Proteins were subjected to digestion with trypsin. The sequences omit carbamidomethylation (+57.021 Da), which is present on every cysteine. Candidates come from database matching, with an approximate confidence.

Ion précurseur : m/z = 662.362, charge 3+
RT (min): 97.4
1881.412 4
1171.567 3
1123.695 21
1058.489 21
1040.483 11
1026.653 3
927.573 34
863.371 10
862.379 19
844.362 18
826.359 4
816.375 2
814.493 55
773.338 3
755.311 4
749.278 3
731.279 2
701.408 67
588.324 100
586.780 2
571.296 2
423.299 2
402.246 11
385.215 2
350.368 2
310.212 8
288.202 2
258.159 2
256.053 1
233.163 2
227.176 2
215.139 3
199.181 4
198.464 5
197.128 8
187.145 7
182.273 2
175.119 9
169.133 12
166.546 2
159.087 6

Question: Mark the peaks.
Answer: y1 +R at 175.119; y2 +L at 288.202; y3 +N at 402.246; y4 +W at 588.324; y5 +L at 701.408; y6 +L at 814.493; y7 +I at 927.573; y8 +V at 1026.653; y9 +P at 1123.695; b2 +LT at 215.139; b9 at 862.379; b11 +PV at 1058.489; b12 +I at 1171.567; y3-NH3 at 385.215; y4-NH3 at 571.296; b2-H2O at 197.128; b8-H2O at 773.338; b9-H2O at 844.362; b11-H2O at 1040.483; a2 at 187.145; internal IL-CO at 199.181; internal IL at 227.176; internal PVI at 310.212; internal PVIL at 423.299

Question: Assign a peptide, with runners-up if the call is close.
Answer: LTGTSDDTAPVILLWNLR
Probability correct: 0.99
Next best: n/a

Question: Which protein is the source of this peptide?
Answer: Protein transport protein SEC31 (SMACR_06728, A0A8S8ZL78), residues 223 to 240.

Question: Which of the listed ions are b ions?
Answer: b2, b9, b11 and b12.

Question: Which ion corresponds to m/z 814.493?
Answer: The peak at m/z 814.493 belongs to y6, i.e. the last 6 residues (LLWNLR), charge 1+.

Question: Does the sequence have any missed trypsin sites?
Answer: No missed sites.